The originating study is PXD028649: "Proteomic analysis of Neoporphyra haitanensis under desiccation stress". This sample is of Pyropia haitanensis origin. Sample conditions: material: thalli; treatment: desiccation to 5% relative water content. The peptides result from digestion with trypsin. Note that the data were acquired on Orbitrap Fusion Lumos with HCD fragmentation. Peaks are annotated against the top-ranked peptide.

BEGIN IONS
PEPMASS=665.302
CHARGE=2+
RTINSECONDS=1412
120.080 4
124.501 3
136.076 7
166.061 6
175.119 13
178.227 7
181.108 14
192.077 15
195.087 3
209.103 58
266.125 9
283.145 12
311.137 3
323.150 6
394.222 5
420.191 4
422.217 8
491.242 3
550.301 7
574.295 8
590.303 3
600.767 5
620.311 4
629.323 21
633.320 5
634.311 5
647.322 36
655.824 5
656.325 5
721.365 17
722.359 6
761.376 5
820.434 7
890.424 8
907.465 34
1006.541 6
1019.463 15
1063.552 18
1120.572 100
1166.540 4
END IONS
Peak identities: {"175.119": "y1 +R", "633.320": "y5", "761.376": "y6 +Q", "890.424": "y7 +E", "1019.463": "y8 +E", "1166.540": "y9 +F", "311.137": "b2 +YF", "283.145": "a2", "120.080": "imm F", "136.076": "imm Y"}
Best match: YFEEQSLEER [very likely, 90%]
Elemental formula: C58H84N14O22; Calculated monoisotopic mass: 1328.5885 Da; Share of listed intensity explained: 15%; Bonds covered: 6 of 9; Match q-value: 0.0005; Stretches of unproven order: S6-E9
Another precursor seems to contribute: AHGGVSVFGGVGER (2+, m/z 664.84): b2 209.103, b3 266.125, b5 422.217, y6 574.295, y7 721.365, y8 820.434, y9 907.465, y11 1063.552, y12 1120.572